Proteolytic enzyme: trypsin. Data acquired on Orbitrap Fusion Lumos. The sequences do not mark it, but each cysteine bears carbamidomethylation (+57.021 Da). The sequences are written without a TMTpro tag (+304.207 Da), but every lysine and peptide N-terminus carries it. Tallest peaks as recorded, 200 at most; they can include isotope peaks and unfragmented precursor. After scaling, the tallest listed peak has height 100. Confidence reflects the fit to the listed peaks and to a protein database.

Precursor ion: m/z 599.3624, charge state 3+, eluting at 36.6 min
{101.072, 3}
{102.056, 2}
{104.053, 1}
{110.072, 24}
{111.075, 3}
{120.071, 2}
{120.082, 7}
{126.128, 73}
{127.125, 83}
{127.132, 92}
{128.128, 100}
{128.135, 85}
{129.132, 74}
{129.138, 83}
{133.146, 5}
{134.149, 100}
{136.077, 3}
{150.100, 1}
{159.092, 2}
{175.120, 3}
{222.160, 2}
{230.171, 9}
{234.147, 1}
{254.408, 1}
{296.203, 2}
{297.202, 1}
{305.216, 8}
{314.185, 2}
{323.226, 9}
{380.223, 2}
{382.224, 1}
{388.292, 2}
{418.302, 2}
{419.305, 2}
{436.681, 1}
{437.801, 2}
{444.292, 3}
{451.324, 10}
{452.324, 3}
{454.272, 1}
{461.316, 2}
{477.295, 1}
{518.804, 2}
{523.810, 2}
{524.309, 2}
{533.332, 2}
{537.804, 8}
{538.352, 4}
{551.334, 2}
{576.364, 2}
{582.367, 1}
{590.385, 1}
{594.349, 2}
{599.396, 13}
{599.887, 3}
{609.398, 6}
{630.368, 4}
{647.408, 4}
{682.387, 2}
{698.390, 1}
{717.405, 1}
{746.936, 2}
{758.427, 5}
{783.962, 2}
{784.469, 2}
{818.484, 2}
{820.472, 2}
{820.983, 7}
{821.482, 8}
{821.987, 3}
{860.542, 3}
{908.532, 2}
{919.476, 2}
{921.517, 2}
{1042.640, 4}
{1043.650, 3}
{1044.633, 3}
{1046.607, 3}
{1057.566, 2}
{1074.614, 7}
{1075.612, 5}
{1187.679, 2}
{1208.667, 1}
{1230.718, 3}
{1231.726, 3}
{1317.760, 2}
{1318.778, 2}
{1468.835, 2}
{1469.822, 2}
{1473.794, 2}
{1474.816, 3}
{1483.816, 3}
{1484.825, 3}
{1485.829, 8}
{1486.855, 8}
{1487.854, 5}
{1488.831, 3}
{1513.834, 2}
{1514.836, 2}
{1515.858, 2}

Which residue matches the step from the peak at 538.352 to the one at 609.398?
gap=71.046; residue=alanine (A); residue mass=71.037

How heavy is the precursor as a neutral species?
The m/z less the proton mass (1.00728), all multiplied by 3, is 1795.065 Da.

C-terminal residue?
K = lysine.

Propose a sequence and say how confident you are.
RWQIGEIASK
How sure: very high
Competing matches: none close

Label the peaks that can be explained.
immonium Q = 101.072 | immonium E = 102.056 | tag reporter = 126.128 | tag reporter = 127.125 | tag reporter = 127.132 | tag reporter = 128.128 | tag reporter = 128.135 | tag reporter = 129.132 | tag reporter = 129.138 | tag reporter = 133.146 | tag reporter = 134.149 | immonium W = 159.092 | intact tag = 305.216 | y(1) = 451.324 | y(1) M+1 = 452.324 | b(1) = 461.316 | b(6) 2+ = 537.804 | y(2) = 538.352 | b(7) 2+ = 594.349 | y(3) = 609.398 | b(2)-NH3 = 630.368 | b(2) = 647.408 | b(3)-NH3 = 758.427 | y(6) = 908.532 | a(6) = 1046.607 | b(6)-NH3 = 1057.566 | b(6) = 1074.614 | b(6) M+1 = 1075.612 | b(7) = 1187.679 | y(9)-H2O = 1317.760

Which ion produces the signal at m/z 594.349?
The peak at m/z 594.349 is b(7) 2+: the first 7 residues (RWQIGEI), charge 2+.